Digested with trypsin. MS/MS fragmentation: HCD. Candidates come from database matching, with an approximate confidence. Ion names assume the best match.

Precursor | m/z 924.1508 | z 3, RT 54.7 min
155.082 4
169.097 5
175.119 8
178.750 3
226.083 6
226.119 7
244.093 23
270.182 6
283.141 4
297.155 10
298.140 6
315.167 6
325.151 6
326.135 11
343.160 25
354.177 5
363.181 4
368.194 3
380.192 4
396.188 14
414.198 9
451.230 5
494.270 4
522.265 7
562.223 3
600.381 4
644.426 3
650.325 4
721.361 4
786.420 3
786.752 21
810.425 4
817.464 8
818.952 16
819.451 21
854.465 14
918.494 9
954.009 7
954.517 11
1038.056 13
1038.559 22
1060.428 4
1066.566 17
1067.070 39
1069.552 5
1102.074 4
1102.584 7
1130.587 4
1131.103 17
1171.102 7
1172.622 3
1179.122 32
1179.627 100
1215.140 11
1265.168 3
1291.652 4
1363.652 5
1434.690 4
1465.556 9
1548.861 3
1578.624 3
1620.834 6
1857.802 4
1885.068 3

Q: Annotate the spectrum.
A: 175.119 is y1, 451.230 is y3, 226.119 is y3²⁺, 522.265 is y4, 297.155 is y5²⁺, 818.952 is y16²⁺, 854.465 is y17²⁺, 918.494 is y18²⁺, 954.009 is y19²⁺, 1038.056 is y21²⁺, 1066.566 is y22²⁺, 1102.074 is y23²⁺, 1130.587 is y24²⁺, 1179.122 is y25²⁺, 244.093 is b2, 343.160 is b3, 414.198 is b4, 810.425 is y16-NH3²⁺, 226.083 is b2-H2O, 325.151 is b3-H2O, 326.135 is b3-NH3, 396.188 is b4-H2O, 315.167 is a3, 283.141 is internal PGAG, 368.194 is internal PAAQ, 380.192 is internal PGAGP, 819.451 is y16²⁺ 13C, 954.517 is y19²⁺ 13C, 1038.559 is y21²⁺ 13C, 1067.070 is y22²⁺ 13C, 1102.584 is y23²⁺ 13C

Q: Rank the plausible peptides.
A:
1) QDVAPGAGPAAQAPALAQAPARPAAAFER: 99%

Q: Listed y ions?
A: y1, y3, y4, y5, y16, y17, y18, y19, y21, y22, y23, y24 and y25.

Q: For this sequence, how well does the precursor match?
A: The mass error is -0.2 ppm, as the calculated m/z is 924.1510.